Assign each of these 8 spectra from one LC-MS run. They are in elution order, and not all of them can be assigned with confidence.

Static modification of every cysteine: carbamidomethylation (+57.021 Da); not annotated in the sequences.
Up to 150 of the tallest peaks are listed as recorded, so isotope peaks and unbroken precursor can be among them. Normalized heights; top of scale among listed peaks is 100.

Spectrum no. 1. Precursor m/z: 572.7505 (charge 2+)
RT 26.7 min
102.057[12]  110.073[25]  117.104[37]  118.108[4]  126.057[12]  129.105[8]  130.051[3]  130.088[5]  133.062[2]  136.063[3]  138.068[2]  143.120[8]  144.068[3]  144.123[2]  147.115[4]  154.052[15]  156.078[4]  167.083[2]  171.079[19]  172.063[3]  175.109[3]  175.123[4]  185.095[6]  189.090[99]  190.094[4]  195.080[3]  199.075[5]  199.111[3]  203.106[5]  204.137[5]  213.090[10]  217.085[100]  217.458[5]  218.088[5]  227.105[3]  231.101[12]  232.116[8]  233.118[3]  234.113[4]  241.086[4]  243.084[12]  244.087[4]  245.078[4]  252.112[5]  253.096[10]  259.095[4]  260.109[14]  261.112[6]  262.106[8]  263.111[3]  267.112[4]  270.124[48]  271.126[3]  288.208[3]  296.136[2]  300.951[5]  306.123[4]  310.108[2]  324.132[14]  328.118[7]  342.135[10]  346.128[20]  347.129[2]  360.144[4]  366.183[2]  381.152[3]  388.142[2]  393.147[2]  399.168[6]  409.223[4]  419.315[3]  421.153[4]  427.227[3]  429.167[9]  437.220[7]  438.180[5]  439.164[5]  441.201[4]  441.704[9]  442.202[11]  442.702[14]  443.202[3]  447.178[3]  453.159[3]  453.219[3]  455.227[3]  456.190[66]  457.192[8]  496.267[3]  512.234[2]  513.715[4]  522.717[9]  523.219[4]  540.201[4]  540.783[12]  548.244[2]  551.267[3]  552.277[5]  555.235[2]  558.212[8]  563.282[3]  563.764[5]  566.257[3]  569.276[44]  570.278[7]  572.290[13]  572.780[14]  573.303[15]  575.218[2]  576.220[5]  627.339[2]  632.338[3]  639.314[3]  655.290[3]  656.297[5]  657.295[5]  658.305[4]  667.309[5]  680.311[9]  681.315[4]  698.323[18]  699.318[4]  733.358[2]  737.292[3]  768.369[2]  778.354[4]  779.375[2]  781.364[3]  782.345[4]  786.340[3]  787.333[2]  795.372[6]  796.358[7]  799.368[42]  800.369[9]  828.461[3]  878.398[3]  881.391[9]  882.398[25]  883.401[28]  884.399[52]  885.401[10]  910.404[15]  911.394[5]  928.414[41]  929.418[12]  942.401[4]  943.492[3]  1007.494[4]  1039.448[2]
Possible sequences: unidentified

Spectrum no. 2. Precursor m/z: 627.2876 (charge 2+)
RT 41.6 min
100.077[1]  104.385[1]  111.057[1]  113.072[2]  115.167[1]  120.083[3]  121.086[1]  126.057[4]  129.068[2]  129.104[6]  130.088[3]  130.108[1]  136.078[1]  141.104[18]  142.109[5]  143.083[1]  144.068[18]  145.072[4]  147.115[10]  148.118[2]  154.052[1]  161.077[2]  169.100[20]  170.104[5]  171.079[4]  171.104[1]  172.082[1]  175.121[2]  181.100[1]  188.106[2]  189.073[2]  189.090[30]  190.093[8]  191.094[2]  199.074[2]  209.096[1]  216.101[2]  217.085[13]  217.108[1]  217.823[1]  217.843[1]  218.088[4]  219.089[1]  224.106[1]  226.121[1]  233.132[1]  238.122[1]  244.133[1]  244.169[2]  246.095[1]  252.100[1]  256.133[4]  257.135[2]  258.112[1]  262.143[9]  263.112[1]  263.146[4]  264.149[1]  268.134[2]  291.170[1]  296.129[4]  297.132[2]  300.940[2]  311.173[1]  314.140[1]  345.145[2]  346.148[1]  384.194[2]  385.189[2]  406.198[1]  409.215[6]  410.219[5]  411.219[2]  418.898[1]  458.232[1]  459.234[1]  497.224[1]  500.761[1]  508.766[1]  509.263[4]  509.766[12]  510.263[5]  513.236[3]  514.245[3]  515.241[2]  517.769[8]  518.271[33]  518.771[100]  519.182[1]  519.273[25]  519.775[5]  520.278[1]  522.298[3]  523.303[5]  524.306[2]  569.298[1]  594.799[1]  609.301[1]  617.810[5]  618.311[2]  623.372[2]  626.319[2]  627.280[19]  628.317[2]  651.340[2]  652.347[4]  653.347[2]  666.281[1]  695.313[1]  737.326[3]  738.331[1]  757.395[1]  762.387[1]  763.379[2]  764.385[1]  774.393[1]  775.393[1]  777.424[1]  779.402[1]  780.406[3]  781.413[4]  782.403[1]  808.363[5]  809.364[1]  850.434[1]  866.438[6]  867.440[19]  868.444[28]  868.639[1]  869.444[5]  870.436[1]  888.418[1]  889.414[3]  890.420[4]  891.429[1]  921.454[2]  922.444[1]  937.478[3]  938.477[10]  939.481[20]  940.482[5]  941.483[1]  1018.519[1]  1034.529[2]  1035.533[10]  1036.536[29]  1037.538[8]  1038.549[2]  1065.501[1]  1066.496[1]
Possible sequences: unknown

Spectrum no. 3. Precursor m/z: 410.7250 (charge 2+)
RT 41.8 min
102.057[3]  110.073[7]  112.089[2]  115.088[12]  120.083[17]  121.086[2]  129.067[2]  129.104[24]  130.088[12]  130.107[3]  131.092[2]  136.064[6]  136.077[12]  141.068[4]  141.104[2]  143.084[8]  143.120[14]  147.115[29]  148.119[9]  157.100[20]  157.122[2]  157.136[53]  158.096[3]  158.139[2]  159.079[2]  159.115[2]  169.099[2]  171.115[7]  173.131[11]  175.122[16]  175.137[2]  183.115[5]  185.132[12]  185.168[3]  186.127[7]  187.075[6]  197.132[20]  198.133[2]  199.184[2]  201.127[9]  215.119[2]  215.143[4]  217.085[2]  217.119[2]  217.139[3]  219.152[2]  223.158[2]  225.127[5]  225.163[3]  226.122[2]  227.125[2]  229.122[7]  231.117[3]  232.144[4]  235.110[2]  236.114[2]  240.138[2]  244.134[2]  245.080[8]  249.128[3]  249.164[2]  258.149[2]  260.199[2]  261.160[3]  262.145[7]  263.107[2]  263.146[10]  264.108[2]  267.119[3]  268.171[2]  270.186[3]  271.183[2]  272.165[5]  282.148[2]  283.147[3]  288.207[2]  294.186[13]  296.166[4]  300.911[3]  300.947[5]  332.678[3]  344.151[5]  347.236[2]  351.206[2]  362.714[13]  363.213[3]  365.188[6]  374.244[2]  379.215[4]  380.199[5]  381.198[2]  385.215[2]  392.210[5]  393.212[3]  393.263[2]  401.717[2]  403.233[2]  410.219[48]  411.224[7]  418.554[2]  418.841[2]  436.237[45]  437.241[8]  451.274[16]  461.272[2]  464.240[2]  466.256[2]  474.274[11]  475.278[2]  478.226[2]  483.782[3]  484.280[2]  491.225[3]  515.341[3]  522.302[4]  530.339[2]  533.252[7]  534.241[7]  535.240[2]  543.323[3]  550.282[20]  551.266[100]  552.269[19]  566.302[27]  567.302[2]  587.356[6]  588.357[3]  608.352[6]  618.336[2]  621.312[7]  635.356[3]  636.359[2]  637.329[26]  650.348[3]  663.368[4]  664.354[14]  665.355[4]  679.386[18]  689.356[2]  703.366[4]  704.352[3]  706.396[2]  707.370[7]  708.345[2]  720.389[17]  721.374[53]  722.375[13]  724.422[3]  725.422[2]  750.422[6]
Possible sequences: no peptide assigned

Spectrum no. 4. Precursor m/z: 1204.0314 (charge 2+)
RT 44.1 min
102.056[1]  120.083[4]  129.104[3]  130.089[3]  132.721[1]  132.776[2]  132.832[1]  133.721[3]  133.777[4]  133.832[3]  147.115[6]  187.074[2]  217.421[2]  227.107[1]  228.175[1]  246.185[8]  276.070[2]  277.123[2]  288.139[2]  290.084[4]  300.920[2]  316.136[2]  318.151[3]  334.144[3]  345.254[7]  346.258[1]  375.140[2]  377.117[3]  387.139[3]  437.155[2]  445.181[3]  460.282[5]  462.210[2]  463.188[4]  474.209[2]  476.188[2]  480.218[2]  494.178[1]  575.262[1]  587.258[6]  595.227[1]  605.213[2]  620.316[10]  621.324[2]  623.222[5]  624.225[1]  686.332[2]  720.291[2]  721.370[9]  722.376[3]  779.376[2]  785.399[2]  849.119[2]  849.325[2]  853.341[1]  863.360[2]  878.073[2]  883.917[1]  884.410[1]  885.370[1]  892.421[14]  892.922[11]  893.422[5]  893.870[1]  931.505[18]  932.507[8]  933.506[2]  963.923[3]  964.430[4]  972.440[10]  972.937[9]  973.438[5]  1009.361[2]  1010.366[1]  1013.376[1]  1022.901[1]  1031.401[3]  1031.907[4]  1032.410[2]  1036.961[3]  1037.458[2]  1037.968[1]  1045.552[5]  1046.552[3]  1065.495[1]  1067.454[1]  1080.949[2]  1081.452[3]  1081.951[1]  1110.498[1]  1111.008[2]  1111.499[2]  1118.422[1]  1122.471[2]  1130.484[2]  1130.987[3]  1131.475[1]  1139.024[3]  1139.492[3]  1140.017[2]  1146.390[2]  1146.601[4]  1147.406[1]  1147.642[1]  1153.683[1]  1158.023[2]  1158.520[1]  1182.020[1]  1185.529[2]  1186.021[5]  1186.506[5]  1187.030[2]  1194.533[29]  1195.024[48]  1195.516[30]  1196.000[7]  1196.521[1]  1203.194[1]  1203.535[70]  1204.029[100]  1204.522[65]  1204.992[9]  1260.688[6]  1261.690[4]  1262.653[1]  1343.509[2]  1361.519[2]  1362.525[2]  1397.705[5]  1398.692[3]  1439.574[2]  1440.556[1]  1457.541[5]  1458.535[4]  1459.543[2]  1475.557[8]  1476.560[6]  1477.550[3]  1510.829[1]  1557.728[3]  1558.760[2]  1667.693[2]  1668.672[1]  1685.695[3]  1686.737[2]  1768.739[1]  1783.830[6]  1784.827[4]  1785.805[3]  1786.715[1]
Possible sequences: none found

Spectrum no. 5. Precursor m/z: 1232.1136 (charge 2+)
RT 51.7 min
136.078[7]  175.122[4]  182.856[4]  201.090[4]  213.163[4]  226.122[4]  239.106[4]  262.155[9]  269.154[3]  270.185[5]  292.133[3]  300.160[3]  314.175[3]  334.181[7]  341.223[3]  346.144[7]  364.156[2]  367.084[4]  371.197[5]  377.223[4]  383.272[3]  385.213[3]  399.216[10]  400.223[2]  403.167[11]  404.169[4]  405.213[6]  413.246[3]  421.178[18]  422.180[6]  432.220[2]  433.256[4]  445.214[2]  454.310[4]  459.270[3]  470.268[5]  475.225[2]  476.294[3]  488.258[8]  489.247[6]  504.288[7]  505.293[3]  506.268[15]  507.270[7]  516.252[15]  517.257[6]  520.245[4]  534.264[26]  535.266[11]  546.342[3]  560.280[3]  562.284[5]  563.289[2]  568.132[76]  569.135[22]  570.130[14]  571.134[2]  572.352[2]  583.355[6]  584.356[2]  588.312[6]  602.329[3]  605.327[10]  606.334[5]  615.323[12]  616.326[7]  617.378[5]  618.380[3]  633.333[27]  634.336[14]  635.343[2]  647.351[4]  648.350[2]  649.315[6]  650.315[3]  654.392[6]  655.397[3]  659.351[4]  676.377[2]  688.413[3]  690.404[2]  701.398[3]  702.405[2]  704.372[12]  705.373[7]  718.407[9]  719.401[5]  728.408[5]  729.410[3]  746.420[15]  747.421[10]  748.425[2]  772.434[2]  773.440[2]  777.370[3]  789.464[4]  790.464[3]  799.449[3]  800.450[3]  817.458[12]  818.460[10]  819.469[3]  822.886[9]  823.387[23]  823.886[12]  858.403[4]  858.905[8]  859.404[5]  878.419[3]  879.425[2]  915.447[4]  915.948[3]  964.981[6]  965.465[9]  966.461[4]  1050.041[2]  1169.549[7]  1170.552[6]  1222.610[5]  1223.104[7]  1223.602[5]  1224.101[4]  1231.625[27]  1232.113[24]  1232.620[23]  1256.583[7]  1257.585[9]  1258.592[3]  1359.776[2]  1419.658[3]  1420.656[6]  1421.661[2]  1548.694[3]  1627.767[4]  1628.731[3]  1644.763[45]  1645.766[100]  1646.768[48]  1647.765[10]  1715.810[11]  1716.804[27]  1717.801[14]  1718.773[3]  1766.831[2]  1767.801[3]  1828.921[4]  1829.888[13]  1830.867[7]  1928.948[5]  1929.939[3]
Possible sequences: none found

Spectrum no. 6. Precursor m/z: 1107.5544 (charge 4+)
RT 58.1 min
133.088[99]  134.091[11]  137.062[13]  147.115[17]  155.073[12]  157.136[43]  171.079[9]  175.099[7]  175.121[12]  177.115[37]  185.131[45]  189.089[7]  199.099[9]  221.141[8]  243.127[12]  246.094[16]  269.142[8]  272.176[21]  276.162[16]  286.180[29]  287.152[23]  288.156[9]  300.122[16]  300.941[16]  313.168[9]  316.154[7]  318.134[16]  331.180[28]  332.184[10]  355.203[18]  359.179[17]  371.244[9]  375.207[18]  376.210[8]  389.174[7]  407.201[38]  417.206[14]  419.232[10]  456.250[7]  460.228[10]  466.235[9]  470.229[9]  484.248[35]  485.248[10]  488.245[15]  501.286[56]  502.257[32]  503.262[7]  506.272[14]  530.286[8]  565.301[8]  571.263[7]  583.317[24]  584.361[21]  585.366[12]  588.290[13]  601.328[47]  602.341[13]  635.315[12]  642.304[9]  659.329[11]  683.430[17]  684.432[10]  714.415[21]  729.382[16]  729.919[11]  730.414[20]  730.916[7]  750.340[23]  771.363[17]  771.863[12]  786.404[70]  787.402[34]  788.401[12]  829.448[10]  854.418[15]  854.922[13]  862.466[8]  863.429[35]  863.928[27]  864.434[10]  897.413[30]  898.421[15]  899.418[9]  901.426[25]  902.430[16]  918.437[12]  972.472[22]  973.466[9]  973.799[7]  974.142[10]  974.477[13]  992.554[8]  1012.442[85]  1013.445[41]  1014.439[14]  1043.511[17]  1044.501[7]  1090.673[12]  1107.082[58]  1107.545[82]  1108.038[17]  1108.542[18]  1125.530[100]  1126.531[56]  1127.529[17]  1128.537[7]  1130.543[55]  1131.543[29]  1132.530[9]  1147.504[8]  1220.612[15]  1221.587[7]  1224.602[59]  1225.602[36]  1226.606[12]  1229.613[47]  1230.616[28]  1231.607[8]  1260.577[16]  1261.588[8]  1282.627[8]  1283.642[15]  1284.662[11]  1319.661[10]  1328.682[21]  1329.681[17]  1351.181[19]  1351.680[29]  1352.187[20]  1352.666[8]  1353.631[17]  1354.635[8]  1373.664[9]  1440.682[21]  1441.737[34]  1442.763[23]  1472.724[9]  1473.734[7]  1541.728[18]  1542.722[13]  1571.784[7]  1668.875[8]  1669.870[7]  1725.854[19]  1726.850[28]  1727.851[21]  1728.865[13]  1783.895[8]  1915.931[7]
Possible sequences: no peptide assigned

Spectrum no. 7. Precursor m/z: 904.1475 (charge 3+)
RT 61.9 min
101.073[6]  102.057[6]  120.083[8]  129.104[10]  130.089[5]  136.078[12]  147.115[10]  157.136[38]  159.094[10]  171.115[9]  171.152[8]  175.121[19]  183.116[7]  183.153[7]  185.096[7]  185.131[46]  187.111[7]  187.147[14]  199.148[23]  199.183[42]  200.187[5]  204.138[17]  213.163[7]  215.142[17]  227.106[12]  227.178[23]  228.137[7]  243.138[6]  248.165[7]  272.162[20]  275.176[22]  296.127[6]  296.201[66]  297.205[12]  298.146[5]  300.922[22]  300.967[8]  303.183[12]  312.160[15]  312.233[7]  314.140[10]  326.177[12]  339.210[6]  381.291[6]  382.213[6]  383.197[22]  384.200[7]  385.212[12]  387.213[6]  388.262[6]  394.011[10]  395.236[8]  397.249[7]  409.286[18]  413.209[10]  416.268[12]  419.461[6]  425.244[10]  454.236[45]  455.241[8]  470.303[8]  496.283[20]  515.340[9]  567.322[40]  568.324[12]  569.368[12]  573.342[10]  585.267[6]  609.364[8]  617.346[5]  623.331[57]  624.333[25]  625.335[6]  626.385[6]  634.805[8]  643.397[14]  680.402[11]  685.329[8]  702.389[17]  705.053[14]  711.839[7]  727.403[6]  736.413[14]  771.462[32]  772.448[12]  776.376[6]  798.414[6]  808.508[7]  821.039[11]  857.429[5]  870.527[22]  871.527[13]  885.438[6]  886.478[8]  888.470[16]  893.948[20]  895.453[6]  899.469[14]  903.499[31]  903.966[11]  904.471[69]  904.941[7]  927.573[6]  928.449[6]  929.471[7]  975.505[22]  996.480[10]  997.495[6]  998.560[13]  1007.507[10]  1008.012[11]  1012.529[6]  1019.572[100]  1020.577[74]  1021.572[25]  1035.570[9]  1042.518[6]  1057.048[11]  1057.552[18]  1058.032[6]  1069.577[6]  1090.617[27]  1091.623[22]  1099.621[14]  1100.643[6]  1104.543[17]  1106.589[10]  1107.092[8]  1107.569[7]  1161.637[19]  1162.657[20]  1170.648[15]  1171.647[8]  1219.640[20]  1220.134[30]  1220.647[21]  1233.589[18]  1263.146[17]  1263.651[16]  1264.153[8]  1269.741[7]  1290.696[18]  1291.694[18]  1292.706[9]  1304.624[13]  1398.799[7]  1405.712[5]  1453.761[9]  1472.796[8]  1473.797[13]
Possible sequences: unknown

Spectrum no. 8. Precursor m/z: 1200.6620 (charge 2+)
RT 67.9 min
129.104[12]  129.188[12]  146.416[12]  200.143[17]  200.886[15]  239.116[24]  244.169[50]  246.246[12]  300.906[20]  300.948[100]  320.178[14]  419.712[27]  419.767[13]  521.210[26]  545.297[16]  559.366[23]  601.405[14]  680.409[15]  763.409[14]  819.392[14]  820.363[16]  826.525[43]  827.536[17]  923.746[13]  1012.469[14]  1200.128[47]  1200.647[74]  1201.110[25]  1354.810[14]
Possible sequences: not identified

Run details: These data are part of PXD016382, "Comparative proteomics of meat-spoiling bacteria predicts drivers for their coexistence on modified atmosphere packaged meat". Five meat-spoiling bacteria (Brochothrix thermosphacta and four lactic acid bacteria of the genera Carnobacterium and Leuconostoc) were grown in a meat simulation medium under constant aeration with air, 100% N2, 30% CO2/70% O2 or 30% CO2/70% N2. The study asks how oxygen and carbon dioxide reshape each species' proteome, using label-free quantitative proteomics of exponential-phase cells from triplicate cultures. The proteins had been digested by trypsin. Mass spectrometer Q Exactive HF-X, fragmentation HCD.